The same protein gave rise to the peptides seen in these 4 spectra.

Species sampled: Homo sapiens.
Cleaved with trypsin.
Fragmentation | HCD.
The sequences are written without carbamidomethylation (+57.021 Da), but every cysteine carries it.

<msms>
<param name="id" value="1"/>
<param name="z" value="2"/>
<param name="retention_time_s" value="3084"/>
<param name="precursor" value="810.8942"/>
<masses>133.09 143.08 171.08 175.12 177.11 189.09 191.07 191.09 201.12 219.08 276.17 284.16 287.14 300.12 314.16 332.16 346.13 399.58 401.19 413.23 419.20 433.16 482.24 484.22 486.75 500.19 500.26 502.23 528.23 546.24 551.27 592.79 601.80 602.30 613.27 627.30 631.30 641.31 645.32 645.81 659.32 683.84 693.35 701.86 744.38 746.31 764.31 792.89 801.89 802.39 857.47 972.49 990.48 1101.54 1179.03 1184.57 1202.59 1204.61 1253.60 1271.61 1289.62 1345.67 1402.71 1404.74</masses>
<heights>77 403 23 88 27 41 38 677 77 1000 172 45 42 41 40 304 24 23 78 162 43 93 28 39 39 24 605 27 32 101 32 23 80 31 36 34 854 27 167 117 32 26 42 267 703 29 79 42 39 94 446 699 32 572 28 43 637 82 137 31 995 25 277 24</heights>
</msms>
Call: SMLSTEDLLMSHTR (near certain, 99%)
Peak labels:
| m/z | ion |
|---|---|
| 175.12 | y1 +R |
| 276.17 | y2 +T |
| 413.23 | y3 +H |
| 500.26 | y4 +S |
| 631.30 | y5 +M |
| 744.38 | y6 +L |
| 857.47 | y7 +L |
| 972.49 | y8 +D |
| 486.75 | y8^2 |
| 1101.54 | y9 +E |
| 551.27 | y9^2 |
| 1202.59 | y10 +T |
| 601.80 | y10^2 |
| 1289.62 | y11 +S |
| 1402.71 | y12 +L |
| 701.86 | y12^2 |
| 219.08 | b2 +SM |
| 332.16 | b3 +L |
| 419.20 | b4 +S |
| 764.31 | b7 +TED |
| 990.48 | b9 +LL |
| 482.24 | y4-18 |
| 1184.57 | y10-18 |
| 592.79 | y10-18^2 |
| 1271.61 | y11-18 |
| 693.35 | y12-17^2 |
| 314.16 | b3-18 |
| 401.19 | b4-18 |
| 502.23 | b5-18 |
| 746.31 | b7-18 |
| 191.09 | a2 |
| 801.89 | p-18^2 |
| 802.39 | p-17^2 |
| 171.08 | internal ST-18 |
| 189.09 | internal ST |
| 201.12 | internal LS |
| 346.13 | internal TED |
| 433.16 | internal STED |

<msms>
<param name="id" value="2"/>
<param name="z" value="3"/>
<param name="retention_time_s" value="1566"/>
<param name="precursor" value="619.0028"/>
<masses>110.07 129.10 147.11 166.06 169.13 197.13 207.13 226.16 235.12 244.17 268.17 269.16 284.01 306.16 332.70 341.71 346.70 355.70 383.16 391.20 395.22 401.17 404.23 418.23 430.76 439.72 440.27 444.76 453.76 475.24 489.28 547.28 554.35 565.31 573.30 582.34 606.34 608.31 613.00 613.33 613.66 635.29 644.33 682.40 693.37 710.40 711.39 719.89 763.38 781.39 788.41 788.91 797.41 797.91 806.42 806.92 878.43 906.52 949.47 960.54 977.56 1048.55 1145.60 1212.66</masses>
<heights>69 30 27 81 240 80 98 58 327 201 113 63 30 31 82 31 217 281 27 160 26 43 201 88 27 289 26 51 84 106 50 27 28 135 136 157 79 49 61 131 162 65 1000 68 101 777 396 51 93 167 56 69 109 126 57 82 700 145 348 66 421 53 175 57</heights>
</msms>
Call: QTRPVQPVAPHPESSPK (near certain, 99%)
Peak labels:
| m/z | ion |
|---|---|
| 147.11 | y1 +K |
| 244.17 | y2 +P |
| 418.23 | y4 +SS |
| 547.28 | y5 +E |
| 644.33 | y6 +P |
| 781.39 | y7 +H |
| 391.20 | y7^2 |
| 878.43 | y8 +P |
| 439.72 | y8^2 |
| 949.47 | y9 +A |
| 475.24 | y9^2 |
| 1048.55 | y10 +V |
| 1145.60 | y11 +P |
| 573.30 | y11^2 |
| 582.34 | b5 |
| 710.40 | b6 +Q |
| 355.70 | b6^2 |
| 404.23 | b7^2 +P |
| 906.52 | b8 +V |
| 453.76 | b8^2 |
| 977.56 | b9 +A |
| 489.28 | b9^2 |
| 606.34 | b11^2 +PH |
| 806.42 | b15^2 |
| 129.10 | y1-18 |
| 226.16 | y2-18 |
| 763.38 | y7-18 |
| 565.31 | b5-17 |
| 693.37 | b6-17 |
| 346.70 | b6-18^2 |
| 395.22 | b7-18^2 |
| 444.76 | b8-18^2 |
| 960.54 | b9-17 |
| 797.41 | b15-18^2 |
| 797.91 | b15-17^2 |
| 682.40 | a6 |
| 613.00 | p-18^3 |
| 613.33 | p-17^3 |
| 169.13 | internal PV-28 |
| 197.13 | internal PV |
| 207.13 | internal PH-28 |
| 235.12 | internal PH |
| 268.17 | internal PVA |
| 306.16 | internal APH |
| 401.17 | internal PESS |
| 110.07 | immonium H |
| 613.66 | p-17^3 M+1 |
| 806.92 | b15^2 M+1 |

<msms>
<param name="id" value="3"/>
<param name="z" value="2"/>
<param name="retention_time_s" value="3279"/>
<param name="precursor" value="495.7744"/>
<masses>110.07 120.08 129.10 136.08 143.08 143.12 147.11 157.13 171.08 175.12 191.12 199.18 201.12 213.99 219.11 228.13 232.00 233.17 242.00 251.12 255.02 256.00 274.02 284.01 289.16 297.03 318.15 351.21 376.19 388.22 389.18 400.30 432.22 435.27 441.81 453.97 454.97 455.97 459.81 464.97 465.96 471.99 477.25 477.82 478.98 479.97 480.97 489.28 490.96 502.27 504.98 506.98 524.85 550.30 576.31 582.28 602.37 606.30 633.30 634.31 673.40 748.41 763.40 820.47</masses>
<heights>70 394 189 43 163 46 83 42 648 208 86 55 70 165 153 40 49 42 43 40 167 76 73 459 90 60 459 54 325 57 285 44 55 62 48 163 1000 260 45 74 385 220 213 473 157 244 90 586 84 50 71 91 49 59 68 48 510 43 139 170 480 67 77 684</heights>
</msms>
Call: [+42.0106]-QFAILSGGR (near certain, 99%)
Peak labels:
| m/z | ion |
|---|---|
| 175.12 | y1 +R |
| 289.16 | y3 +GG |
| 376.19 | y4 +S |
| 489.28 | y5 +L |
| 602.37 | y6 +I |
| 673.40 | y7 +A |
| 820.47 | y8 +F |
| 171.08 | b1 +[+42.0106]-Q |
| 318.15 | b2 +F |
| 389.18 | b3 +A |
| 502.27 | b4 +I |
| 143.08 | a1 |
| 191.12 | internal FA-28 |
| 201.12 | internal LS |
| 219.11 | internal FA |
| 120.08 | immonium F |

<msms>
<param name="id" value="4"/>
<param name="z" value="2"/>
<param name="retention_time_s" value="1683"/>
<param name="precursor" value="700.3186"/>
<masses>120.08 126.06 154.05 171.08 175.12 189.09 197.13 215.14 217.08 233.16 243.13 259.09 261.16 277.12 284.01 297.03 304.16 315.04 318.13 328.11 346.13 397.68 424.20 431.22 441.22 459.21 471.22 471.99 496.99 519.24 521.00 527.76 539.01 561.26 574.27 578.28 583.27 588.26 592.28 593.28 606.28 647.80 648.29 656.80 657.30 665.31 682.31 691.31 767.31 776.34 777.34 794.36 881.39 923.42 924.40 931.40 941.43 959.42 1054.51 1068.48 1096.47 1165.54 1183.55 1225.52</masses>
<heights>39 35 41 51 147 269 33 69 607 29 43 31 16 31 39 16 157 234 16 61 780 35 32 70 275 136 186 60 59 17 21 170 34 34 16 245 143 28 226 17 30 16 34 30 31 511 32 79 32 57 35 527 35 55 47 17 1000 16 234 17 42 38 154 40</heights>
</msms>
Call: SEEIFESHHER (near certain, 99%)
Peak labels:
| m/z | ion |
|---|---|
| 175.12 | y1 +R |
| 304.16 | y2 +E |
| 441.22 | y3 +H |
| 578.28 | y4 +H |
| 665.31 | y5 +S |
| 794.36 | y6 +E |
| 397.68 | y6^2 |
| 941.43 | y7 +F |
| 471.22 | y7^2 |
| 1054.51 | y8 +I |
| 527.76 | y8^2 |
| 1183.55 | y9 +E |
| 592.28 | y9^2 |
| 656.80 | y10^2 +E |
| 217.08 | b2 +SE |
| 346.13 | b3 +E |
| 459.21 | b4 +I |
| 606.28 | b5 +F |
| 959.42 | b8 +ESH |
| 1096.47 | b9 +H |
| 1225.52 | b10 +E |
| 424.20 | y3-17 |
| 561.26 | y4-17 |
| 648.29 | y5-17 |
| 776.34 | y6-18 |
| 777.34 | y6-17 |
| 923.42 | y7-18 |
| 924.40 | y7-17 |
| 519.24 | y8-17^2 |
| 1165.54 | y9-18 |
| 583.27 | y9-18^2 |
| 647.80 | y10-18^2 |
| 328.11 | b3-18 |
| 588.26 | b5-18 |
| 189.09 | a2 |
| 318.13 | a3 |
| 431.22 | a4 |
| 1068.48 | a9 |
| 691.31 | p-18^2 |
| 215.14 | internal EI-28 |
| 233.16 | internal IF-28 |
| 243.13 | internal EI |
| 259.09 | internal EE |
| 261.16 | internal IF |
| 277.12 | internal FE |
| 120.08 | immonium F |
| 657.30 | y10^2 M+1 |

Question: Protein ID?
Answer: Probable guanine nucleotide exchange factor MCF2L2 (MCF2L2, Q86YR7).

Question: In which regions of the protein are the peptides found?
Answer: QFAILSGGR (48-56), SMLSTEDLLMSHTR (232-245), QTRPVQPVAPHPESSPK (530-546), SEEIFESHHER (593-603).

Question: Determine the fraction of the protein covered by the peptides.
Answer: 51 of 1114 amino acid residues (5%).